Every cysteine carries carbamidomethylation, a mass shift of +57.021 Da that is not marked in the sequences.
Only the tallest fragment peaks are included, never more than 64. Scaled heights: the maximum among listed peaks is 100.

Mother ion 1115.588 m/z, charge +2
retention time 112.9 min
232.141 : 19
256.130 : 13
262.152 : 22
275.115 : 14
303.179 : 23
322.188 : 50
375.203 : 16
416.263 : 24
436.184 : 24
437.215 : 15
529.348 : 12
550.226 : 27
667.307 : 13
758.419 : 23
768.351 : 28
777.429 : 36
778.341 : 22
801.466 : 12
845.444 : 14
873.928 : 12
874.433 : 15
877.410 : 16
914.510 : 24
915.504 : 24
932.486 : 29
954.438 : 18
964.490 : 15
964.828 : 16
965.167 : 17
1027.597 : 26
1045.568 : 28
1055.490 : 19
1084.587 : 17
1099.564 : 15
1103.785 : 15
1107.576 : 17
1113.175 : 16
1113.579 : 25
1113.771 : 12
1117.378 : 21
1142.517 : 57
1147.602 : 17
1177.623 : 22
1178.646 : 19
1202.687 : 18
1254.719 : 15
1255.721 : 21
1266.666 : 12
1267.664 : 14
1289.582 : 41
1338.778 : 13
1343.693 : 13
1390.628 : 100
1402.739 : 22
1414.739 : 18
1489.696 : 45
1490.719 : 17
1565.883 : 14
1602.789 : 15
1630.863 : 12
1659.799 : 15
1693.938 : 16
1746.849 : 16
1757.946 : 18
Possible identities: {"TPGFAGANLM[Oxidation]NLLNEAAILAGR": "highly likely, 90%"}
PTMs: oxidation on M10; Elemental formula: C97H160N28O30S; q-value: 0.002; From protein: AAA+ ATPase domain-containing protein (CHLRE_17g720050v5, A8J6C7); Organism: Chlamydomonas reinhardtii; Neutral mass: 2229.161 Da; Order taken from the database: T1-G3, F4-M10, N11-L12, N14-A17, G21-R22
Peaks accounted for: 232.141 = y2 +GR, 303.179 = y3 +A, 416.263 = y4 +L, 529.348 = y5 +I, 914.510 = y9, 1027.597 = y10 +L, 1254.719 = y12 +NL, 256.130 = b3 +TPG, 1255.721 = y12 13C

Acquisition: The sample derives from Chlamydomonas reinhardtii. Mildly lysed cells crosslinked with DMTMM, thylakoids purified and separated by BN-PAGE; LHL4 bands excised, re-crosslinked, in-gel digested; 180 min LC gradient, Orbitrap Exploris 480, stepped HCD, charge 3-8. The digest was prepared with trypsin. MS instrument: Orbitrap Exploris 480.